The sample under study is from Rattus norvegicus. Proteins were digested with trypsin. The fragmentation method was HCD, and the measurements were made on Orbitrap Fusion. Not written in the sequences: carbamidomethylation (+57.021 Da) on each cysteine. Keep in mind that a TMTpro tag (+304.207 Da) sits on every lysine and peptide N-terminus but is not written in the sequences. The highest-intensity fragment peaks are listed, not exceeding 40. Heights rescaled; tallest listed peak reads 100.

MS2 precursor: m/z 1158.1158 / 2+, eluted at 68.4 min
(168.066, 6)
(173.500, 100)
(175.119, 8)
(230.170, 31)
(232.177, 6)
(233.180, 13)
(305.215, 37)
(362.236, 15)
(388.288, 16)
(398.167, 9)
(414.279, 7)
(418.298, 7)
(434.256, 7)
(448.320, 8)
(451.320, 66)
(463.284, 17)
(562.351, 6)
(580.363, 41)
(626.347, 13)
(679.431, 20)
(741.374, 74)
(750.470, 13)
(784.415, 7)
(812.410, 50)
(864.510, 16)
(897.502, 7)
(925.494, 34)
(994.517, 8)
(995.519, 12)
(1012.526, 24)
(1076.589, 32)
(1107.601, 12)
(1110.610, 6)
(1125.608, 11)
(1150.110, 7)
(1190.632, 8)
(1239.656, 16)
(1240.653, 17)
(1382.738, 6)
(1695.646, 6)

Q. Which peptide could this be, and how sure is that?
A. GTYDAISLNPDNAVEK
ID confidence: almost certain, 99%

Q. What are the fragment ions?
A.
| m/z | ion |
|---|---|
| 305.215 | tag ion |
| 362.236 | b1 |
| 398.167 | int(PDNA) |
| 451.320 | y1 |
| 463.284 | b2 |
| 562.351 | y2-H2O |
| 580.363 | y2 |
| 626.347 | b3 |
| 679.431 | y3 |
| 741.374 | b4 |
| 750.470 | y4 |
| 784.415 | a5 |
| 812.410 | b5 |
| 864.510 | y5 |
| 897.502 | a6 |
| 925.494 | b6 |
| 994.517 | b7-H2O |
| 1012.526 | b7 |
| 1076.589 | y7 |
| 1107.601 | b8-H2O |
| 1125.608 | b8 |
| 1190.632 | y8 |
| 1239.656 | b9 |
| 1240.653 | b9 M+1 |

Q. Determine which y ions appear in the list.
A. y1, y2, y3, y4, y5, y7 and y8.

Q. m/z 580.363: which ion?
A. You are looking at y2 at m/z 580.363, which corresponds to the last 2 residues (EK), charge 1+.

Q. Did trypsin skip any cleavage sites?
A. It has none.